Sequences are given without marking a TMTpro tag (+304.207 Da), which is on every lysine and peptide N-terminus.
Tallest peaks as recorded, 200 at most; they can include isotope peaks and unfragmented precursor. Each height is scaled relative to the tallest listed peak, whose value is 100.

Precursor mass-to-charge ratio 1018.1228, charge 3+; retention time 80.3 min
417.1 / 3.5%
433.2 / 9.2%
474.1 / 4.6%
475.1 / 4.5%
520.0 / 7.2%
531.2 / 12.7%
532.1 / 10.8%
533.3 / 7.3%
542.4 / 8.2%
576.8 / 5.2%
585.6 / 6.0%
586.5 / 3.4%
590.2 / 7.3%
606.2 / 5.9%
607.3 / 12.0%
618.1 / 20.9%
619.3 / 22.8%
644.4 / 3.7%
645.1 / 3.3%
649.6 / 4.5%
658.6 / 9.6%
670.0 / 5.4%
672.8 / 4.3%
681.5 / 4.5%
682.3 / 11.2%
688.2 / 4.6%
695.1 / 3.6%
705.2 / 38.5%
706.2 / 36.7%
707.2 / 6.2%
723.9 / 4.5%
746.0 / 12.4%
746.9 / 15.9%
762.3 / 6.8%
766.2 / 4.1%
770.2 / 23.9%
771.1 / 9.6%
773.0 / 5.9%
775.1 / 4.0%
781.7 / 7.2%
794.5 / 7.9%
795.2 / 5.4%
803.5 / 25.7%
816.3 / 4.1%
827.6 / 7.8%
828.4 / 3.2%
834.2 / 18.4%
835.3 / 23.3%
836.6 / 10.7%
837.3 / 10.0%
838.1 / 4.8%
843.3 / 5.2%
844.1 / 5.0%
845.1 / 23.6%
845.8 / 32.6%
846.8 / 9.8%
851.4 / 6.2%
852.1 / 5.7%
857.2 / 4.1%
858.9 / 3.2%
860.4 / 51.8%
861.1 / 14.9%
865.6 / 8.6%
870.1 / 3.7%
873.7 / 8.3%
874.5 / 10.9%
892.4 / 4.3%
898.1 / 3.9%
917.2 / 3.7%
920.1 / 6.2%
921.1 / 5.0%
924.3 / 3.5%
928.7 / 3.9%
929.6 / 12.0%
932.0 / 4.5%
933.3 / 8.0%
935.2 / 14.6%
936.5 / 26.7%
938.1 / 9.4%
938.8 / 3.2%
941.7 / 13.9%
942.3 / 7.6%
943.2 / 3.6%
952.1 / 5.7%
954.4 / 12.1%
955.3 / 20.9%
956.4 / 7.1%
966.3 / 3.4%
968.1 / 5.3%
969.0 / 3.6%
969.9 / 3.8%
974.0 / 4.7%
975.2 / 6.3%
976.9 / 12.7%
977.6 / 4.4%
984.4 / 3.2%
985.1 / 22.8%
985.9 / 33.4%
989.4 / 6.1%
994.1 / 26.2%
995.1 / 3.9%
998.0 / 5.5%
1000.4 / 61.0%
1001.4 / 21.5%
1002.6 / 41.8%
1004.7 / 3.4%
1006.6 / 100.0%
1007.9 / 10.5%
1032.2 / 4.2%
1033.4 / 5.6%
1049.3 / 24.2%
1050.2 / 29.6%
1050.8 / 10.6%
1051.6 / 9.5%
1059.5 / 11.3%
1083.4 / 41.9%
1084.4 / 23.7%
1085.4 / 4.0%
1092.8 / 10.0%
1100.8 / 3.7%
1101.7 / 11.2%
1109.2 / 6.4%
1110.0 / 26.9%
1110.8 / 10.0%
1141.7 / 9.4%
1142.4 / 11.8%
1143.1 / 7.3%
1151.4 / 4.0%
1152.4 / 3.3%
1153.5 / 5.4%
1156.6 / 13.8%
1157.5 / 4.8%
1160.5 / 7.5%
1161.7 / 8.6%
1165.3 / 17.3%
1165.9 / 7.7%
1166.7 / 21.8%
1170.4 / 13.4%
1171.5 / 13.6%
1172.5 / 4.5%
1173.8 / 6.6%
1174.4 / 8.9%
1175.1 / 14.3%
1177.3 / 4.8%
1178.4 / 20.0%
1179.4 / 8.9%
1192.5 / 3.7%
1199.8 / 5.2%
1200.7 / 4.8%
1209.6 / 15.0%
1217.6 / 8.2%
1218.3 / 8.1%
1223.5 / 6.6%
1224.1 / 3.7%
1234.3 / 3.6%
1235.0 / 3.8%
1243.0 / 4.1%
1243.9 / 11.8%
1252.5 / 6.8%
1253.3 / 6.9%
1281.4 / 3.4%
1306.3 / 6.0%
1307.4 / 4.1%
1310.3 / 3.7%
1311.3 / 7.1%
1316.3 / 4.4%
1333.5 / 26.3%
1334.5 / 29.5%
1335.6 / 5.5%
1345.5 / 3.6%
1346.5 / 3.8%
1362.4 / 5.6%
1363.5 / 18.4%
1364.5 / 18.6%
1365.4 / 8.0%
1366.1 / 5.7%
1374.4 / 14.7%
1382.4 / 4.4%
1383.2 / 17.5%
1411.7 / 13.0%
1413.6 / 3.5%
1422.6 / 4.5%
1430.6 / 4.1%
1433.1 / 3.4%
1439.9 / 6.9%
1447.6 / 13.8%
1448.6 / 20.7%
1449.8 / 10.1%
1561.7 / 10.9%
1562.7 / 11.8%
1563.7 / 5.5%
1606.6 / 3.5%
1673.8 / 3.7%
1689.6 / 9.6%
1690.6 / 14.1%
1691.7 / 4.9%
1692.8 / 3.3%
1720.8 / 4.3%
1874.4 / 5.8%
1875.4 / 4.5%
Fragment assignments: {"417.1": "y4+", "474.1": "y5+ +G", "531.2": "y6+ +G", "618.1": "y7+ +S", "705.2": "y8+ +S", "834.2": "y9+ +E", "935.2": "y10+ +T", "1049.3": "y11+ +N", "1178.4": "y12+ +Q[Deamidated]", "1363.5": "y14+ +GQ", "682.3": "y14++", "803.5": "y16++ +NQ", "860.4": "y17++ +N", "941.7": "y18++ +Y", "1141.7": "y22++", "433.2": "b1+ +Q", "607.3": "b3+ +SS", "770.2": "b4+ +Y", "955.3": "b6+ +GQ", "1083.4": "b7+ +Q", "1170.4": "b8+ +S", "1333.5": "b9+ +Y", "1447.6": "b10+ +N", "1689.6": "b12+ +NQ", "845.8": "b12++", "873.7": "b13++ +G", "938.1": "b14++ +Q", "1002.6": "b15++ +Q[Deamidated]", "1059.5": "b16++ +N", "1110.0": "b17++ +T", "1174.4": "b18++ +E", "917.2": "y10-H2O+", "771.1": "b4+ M+1", "956.4": "b6+ M+1", "1084.4": "b7+ M+1", "1179.4": "y12+ M+1", "1364.5": "y14+ M+1"}
Proposed peptides:
- QSSYGQQSYNNQGQQ[Deamidated]NTESSGGQGGR (confidence 45%)
- QSSYGQQSYNNQGQQN[Deamidated]TESSGGQGGR (confidence 10%)
- QSSYGQQSYNN[Deamidated]QGQQNTESSGGQGGR (confidence 10%)
- QSSYGQQ[Deamidated]SYNNQGQQNTESSGGQGGR (confidence 5%)
- anything else (confidence 30%)
The fragments leave the site open.
Measured neutral mass: 3051.347 Da

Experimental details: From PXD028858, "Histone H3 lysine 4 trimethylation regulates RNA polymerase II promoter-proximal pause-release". Sample species: Mus musculus. Sample conditions: strain: E14 embryonic stem cells, DPY30-mAID; material: cells; extract: immunoprecipitate; mixed conditions: vehicle (DMSO) 0 h and auxin 8 h; anti-RNA polymerase II and IgG control pull-downs. The digest was prepared with trypsin. Mass spectrometer: Orbitrap Fusion Lumos. Fragmentation method: CID. Expect fragment mass errors of up to 0.5 m/z.